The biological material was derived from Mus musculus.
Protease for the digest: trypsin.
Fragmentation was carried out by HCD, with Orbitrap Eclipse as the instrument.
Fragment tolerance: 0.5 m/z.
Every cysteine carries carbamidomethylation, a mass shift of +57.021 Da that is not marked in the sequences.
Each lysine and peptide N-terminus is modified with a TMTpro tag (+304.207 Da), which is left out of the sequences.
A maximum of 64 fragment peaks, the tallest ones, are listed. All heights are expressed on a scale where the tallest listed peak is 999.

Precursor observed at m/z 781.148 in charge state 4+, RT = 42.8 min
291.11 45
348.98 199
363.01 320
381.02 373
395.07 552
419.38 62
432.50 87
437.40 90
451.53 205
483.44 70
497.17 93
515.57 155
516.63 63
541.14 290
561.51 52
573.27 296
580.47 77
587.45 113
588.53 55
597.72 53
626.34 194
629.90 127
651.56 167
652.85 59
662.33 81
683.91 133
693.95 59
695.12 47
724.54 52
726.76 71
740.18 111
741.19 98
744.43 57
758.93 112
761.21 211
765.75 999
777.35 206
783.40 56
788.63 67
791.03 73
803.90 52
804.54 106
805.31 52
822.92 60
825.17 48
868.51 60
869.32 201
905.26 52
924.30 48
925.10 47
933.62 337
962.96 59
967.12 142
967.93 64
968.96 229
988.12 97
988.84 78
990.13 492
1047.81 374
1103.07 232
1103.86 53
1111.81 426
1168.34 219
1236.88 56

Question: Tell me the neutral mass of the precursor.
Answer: Subtract 1.00728 from the m/z and multiply the result by 4: 3120.563 Da.

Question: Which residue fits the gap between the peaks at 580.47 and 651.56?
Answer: The separation is 71.09, consistent with alanine (A) at residue mass 71.04.

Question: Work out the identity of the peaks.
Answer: {"y5++": 432.50, "y10++": 740.18, "y11++ +Q": 803.90, "y12++ +E": 868.51, "b2 +M[Oxidation]Q": 580.47, "b3 +A": 651.56, "b4++ +H": 395.07, "b6++ +IQ": 515.57, "b9++ +DLE": 693.95, "b5++ or y1": 451.53, "b7++ or y12-H2O+++": 573.27}

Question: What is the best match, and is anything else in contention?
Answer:
1. M[Oxidation]QAHIQDLEEQLDEEEGARQK: 99%

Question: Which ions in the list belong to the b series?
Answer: b2, b3, b4, b6 and b9.

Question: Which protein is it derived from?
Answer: Myosin-10 (Myh10, Q61879), residues 948 to 968.

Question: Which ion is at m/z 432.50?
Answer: mz=432.50; ion=y5++; description=the last 5 residues (GARQK), charge 2+

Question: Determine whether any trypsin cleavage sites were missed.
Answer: Missed sites: 1, after R19.